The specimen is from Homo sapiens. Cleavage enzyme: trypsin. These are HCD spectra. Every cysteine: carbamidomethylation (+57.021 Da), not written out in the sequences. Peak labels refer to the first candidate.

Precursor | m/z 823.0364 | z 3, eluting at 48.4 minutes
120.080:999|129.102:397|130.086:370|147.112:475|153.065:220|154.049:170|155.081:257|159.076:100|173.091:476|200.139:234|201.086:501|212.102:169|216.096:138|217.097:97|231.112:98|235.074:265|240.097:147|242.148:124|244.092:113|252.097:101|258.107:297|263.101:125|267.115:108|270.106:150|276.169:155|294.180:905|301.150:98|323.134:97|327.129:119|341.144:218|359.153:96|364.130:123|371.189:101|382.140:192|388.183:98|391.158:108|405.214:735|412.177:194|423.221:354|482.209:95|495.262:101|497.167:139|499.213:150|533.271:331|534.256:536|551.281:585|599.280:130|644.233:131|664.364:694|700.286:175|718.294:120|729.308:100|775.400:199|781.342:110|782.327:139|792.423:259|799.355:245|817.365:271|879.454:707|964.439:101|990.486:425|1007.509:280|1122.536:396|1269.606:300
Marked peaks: 120.080 immonium F, 129.102 y1-H2O, 130.086 y1-NH3, 147.112 y1, 159.076 internal-GT, 173.091 a2, 201.086 b2, 216.096 internal-QS, 235.074 internal-SM(+15.99), 240.097 b3-H2O, 242.148 internal-QI, 244.092 internal-DQ, 258.107 b3, 263.101 internal-FD, 276.169 y2-H2O, 294.180 y2, 301.150 internal-SNV, 341.144 b4-H2O, 359.153 b4, 364.130 internal-FSM(+15.99)-H2O, 371.189 internal-IQE, 382.140 internal-FSM(+15.99), 388.183 internal-SSNV, 391.158 internal-FDQ, 405.214 y3-H2O, 412.177 b5-H2O, 423.221 y3, 497.167 internal-SM(+15.99)FD, 499.213 b6-H2O, 533.271 y4-H2O, 534.256 y4-NH3, 551.281 y4, 664.364 y5, 700.286 b8-H2O, 718.294 b8, 775.400 y6-NH3, 792.423 y6, 799.355 b9-H2O, 817.365 b9, 879.454 y7, 964.439 b10, 990.486 y8-NH3, 1007.509 y8, 1122.536 y9, 1269.606 y10
Interpretation: AEGTASSNVFSM(+15.99)FDQSQIQEFK (99%)
Modified residues: oxidation on M12; Monoisotopic mass: 2466.1009 Da; Backbone bonds with an ion: 16 of 21; Protein match: Myosin regulatory light chain 10 (MYL10, Q9BUA6); Residues: 35-56; Protein's organism: Homo sapiens; Order taken from the database: A1-E2, A5-N8, S11-M12